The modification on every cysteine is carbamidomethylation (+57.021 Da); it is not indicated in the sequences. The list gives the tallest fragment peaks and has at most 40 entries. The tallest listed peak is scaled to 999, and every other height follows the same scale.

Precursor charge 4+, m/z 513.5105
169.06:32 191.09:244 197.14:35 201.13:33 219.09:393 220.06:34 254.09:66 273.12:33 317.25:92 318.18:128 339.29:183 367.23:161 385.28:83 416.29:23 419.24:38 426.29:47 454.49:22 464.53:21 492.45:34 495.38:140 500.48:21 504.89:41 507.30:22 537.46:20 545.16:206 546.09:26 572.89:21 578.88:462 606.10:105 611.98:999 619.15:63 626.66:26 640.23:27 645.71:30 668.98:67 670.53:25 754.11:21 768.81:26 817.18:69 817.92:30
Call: SMVTPDMIGHTIGVHDGRK (0.90)
Elemental formula: C86H143N27O27S2
Calculated monoisotopic mass: 2050.0088 Da
Error: +2.0 ppm
Intensity explained: 62%
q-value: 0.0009
Protein match: Small ribosomal subunit protein uS19 (rpsS, U1GDL4)
Location: 38-56
Precursor neutral mass: 2050.013 Da
Ions assigned: 191.09 a2 | 201.13 b2-H2O | 219.09 b2 | 318.18 b3 | 419.24 b4 | 545.16 y15+++ | 578.88 y16+++ | 611.98 y17+++ | 817.18 y15++

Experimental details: Sample species: Cutibacterium granulosum DSM 20700. Enzyme used for proteolysis: trypsin. Spectra were recorded on Orbitrap Fusion Lumos using CID fragmentation. MS2 resolution: low (0.5 m/z tolerance).